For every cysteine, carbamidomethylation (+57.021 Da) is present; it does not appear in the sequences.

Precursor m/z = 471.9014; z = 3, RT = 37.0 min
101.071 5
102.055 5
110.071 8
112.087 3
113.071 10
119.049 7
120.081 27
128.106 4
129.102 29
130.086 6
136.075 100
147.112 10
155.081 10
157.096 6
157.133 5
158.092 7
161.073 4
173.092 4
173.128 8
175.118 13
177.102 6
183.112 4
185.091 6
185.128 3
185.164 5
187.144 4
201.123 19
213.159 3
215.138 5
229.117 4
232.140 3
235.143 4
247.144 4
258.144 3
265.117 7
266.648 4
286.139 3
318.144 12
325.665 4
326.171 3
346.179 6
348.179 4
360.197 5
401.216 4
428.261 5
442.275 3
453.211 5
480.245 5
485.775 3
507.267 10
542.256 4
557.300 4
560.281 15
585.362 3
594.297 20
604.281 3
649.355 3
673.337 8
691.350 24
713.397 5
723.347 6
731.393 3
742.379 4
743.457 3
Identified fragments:
mz,ion
175.118,y1 +R
232.140,y2 +G
360.197,y3 +Q
507.267,y4 +F
594.297,y5 +S
691.350,y6 +P
346.179,y6(2+)
560.281,b6
723.347,b7 +Y
158.092,y1-NH3
673.337,y6-H2O
113.071,b3-H2O(2+)
155.081,int(PG)
157.096,int(PS-CO)
185.091,int(PS)
318.144,int(PGY)
101.071,imm. Q
112.087,imm. R-NH3
120.081,imm. F
136.075,imm. Y
Match: GGKPGYYPSFQGR (0.99)
PTMs: none; Mass error: -0.9 ppm; Intensity explained: 56%; Order not fixed by the main ion series: G1-Y6

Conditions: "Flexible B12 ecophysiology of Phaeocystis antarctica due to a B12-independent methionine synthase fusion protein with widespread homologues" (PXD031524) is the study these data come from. In terms of species, the sample is from Phaeocystis antarctica. Digestion of the proteins employed trypsin. The instrument used was Q Exactive.